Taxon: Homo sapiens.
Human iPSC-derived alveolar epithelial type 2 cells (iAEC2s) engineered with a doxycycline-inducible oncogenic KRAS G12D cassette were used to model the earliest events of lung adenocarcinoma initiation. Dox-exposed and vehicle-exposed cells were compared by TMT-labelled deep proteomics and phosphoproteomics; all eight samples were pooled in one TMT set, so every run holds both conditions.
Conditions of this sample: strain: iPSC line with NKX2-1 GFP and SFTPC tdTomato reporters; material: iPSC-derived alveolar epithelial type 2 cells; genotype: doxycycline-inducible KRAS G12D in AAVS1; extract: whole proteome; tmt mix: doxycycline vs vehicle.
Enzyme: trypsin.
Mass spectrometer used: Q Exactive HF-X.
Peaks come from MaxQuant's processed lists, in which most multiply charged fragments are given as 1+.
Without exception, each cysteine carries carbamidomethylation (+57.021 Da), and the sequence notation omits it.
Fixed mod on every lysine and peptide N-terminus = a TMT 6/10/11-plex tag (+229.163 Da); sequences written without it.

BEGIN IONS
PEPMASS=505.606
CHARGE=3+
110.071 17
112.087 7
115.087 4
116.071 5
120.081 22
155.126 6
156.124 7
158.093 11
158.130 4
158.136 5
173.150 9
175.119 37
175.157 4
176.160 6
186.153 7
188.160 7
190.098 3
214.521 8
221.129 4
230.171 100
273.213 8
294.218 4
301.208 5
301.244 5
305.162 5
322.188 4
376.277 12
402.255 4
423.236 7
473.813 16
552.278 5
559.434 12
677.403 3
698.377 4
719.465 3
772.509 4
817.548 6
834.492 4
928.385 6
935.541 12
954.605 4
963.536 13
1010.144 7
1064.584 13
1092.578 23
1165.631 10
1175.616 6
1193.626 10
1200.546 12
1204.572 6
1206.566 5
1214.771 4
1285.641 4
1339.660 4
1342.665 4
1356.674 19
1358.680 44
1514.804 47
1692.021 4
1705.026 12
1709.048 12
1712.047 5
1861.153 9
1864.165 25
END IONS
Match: KCSEETFR
Estimated confidence: 99%
Not ruled out: none in contention
Modifications: only the fixed ones; Elemental formula: C59[13C]8H109N15[15N]2O20S; Monoisotopic mass: 1513.7965 Da; Intensity explained: 51%; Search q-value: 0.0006; Organism: Homo sapiens; Order not shown by the fragments: C2-S3
Peak identities:
immonium R-NH3	112.087
immonium F	120.081
y1-NH3	158.093
y1	175.119
whole tag	230.171
b1++	294.218
y2-NH3	305.162
y2	322.188
y3	423.236
y4	552.278
a1	559.434
a2	719.465
b3	834.492
y7	928.385
a4	935.541
b4	963.536
a5	1064.584
b5	1092.578
a6	1165.631
b6-H2O	1175.616
b6	1193.626
p	1514.804